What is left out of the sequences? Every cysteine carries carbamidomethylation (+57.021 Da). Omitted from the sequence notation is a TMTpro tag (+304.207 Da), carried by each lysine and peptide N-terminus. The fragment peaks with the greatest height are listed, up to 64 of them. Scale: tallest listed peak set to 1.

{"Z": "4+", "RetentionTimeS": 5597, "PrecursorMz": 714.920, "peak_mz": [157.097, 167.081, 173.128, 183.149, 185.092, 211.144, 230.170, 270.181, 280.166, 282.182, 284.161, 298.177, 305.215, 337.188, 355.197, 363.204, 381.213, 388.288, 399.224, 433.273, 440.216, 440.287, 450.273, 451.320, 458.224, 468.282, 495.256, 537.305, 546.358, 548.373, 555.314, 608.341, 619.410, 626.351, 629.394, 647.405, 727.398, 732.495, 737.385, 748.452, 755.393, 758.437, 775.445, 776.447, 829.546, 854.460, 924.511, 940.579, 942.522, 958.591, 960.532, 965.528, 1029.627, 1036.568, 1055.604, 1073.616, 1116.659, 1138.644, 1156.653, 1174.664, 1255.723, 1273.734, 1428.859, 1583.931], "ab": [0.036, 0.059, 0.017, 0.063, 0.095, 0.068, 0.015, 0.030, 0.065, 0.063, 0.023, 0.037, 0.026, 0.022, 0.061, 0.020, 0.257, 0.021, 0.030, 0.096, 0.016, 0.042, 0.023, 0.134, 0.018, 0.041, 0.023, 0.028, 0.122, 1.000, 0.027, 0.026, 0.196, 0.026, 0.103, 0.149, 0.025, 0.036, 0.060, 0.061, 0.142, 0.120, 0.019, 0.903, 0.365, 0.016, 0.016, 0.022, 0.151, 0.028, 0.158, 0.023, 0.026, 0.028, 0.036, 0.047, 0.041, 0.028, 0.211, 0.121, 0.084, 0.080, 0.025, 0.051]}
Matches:
* QITEPSITVPSIGLSAEPLAPK [very high, 99%]
Chemical formula: C117[13C]14H220N26[15N]4O39; Calculated monoisotopic mass: 2855.6505 Da; Backbone bonds with an ion: 16 of 21; Protein: Microtubule-associated protein 2 (Map2, P15146); Taxon: Rattus norvegicus
Labelled peaks: 451.320 (y1), 548.373 (y2), 619.410 (y3), 732.495 (y4), 829.546 (y5), 958.591 (y6), 1029.627 (y7), 1116.659 (y8), 1583.931 (y13), 433.273 (b1), 546.358 (b2), 647.405 (b3), 776.447 (b4), 960.532 (b6), 1073.616 (b7), 1174.664 (b8), 1273.734 (b9), 940.579 (y6-H2O), 629.394 (b3-H2O), 758.437 (b4-H2O), 942.522 (b6-H2O), 1055.604 (b7-H2O), 1156.653 (b8-H2O), 1255.723 (b9-H2O), 748.452 (a4), 157.097 (int(PS-CO)), 167.081 (int(PS-H2O)), 183.149 (int(PL-CO)), 185.092 (int(PS)), 211.144 (int(PL)), 280.166 (int(PSI-H2O)), 282.182 (int(PLA)), 284.161 (int(VPS)), 298.177 (int(PSI)), 355.197 (int(PSIG)), 399.224 (int(PSIT)), 468.282 (int(PSIGL)), 555.314 (int(PSIGLS)), 305.215 (intact tag)

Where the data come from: Sample source (organism): Rattus norvegicus. Experimental condition: material: hippocampus; time: aged (70 weeks old at start); tmt mix: ethanol gavage and water gavage rats; fraction: 7. The peptides come from proteins digested with trypsin. Instrument = Q Exactive HF.